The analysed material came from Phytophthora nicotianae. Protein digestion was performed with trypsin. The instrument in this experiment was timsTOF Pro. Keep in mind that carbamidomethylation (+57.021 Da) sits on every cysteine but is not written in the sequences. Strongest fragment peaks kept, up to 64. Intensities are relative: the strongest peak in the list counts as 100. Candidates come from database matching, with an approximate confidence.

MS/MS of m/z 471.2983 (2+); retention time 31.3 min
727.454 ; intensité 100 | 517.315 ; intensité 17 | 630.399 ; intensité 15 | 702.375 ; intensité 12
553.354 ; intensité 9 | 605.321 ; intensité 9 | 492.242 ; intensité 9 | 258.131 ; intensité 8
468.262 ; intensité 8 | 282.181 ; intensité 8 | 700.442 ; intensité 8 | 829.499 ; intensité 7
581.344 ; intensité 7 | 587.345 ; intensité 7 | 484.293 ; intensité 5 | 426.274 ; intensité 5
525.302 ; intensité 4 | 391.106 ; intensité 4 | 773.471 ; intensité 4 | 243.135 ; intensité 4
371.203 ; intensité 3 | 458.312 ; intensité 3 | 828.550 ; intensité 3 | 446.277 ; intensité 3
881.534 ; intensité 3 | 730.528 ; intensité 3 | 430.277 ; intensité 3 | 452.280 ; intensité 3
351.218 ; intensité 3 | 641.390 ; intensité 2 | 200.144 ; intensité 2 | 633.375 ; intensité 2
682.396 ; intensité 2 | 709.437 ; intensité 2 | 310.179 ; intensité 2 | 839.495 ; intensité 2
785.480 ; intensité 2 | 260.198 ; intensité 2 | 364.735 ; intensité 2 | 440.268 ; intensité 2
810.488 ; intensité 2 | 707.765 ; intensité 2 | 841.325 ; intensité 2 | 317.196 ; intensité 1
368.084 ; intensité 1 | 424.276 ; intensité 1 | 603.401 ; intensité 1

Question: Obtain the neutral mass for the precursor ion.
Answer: Neutral mass: 940.582 Da; formula: (m/z − 1.00728) × 2.

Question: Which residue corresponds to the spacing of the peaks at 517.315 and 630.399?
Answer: The gap amounts to 113.084; the matching residue is leucine or isoleucine (L/I) at residue mass 113.084.

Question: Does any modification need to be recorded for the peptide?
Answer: No, none.

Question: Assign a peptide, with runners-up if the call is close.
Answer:
- LTPIAWIK (almost certain)

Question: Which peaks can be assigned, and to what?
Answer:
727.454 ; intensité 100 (y6) | 517.315 ; intensité 17 (y4) | 630.399 ; intensité 15 (y5) | 702.375 ; intensité 12 (?)
553.354 ; intensité 9 (?) | 605.321 ; intensité 9 (?) | 492.242 ; intensité 9 (?) | 258.131 ; intensité 8 (?)
468.262 ; intensité 8 (internal PIAW) | 282.181 ; intensité 8 (internal PIA) | 700.442 ; intensité 8 (?) | 829.499 ; intensité 7 (?)
581.344 ; intensité 7 (internal PIAWI) | 587.345 ; intensité 7 (?) | 484.293 ; intensité 5 (internal IAWI) | 426.274 ; intensité 5 (?)
525.302 ; intensité 4 (?) | 391.106 ; intensité 4 (?) | 773.471 ; intensité 4 (?) | 243.135 ; intensité 4 (?)
371.203 ; intensité 3 (?) | 458.312 ; intensité 3 (?) | 828.550 ; intensité 3 (?) | 446.277 ; intensité 3 (y3)
881.534 ; intensité 3 (?) | 730.528 ; intensité 3 (?) | 430.277 ; intensité 3 (?) | 452.280 ; intensité 3 (?)
351.218 ; intensité 3 (?) | 641.390 ; intensité 2 (?) | 200.144 ; intensité 2 (?) | 633.375 ; intensité 2 (?)
682.396 ; intensité 2 (b6) | 709.437 ; intensité 2 (?) | 310.179 ; intensité 2 (?) | 839.495 ; intensité 2 (?)
785.480 ; intensité 2 (?) | 260.198 ; intensité 2 (y2) | 364.735 ; intensité 2 (?) | 440.268 ; intensité 2 (?)
810.488 ; intensité 2 (y7-H2O) | 707.765 ; intensité 2 (?) | 841.325 ; intensité 2 (?) | 317.196 ; intensité 1 (?)
368.084 ; intensité 1 (?) | 424.276 ; intensité 1 (?) | 603.401 ; intensité 1 (?)

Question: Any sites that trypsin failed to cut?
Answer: None.

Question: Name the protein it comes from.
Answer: Holocytochrome c-type synthase (L917_04052, W2LQV7), residues 195 to 202; it is shared, with other genes numbering 2.

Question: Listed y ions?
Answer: y2, y3, y4, y5 and y6.